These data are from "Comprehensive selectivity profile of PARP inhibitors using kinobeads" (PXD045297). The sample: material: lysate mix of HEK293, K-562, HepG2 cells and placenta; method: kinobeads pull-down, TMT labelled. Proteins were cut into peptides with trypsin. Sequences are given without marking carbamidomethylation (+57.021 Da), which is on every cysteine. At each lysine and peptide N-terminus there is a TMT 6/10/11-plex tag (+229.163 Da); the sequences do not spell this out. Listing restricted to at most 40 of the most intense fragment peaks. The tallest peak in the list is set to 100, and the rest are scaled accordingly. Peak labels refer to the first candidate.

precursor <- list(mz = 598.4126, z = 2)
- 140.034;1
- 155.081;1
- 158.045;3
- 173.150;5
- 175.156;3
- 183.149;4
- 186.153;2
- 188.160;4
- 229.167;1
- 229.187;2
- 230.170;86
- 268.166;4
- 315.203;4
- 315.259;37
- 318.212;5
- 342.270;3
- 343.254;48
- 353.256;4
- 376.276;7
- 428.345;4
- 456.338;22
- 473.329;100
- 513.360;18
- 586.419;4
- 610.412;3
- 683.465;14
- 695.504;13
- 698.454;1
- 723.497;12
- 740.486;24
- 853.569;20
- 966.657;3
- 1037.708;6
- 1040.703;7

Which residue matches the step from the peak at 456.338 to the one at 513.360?
The gap amounts to 57.022; the matching residue is glycine (G) at residue mass 57.021.

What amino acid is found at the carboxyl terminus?
Lysine, i.e. K.

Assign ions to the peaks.
y1 at 376.276 | y2 at 473.329 | y4 at 683.465 | y5 at 740.486 | y6 at 853.569 | b1 at 343.254 | b2 at 456.338 | b3 at 513.360 | b4 at 610.412 | b5 at 723.497 | a1 at 315.259 | a2 at 428.345 | a5 at 695.504 | internal GP at 155.081 | internal LGP at 268.166 | intact tag at 230.170

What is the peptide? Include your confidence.
ILGPLPK 0.99

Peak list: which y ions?
y1, y2, y4, y5 and y6.

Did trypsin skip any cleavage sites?
None.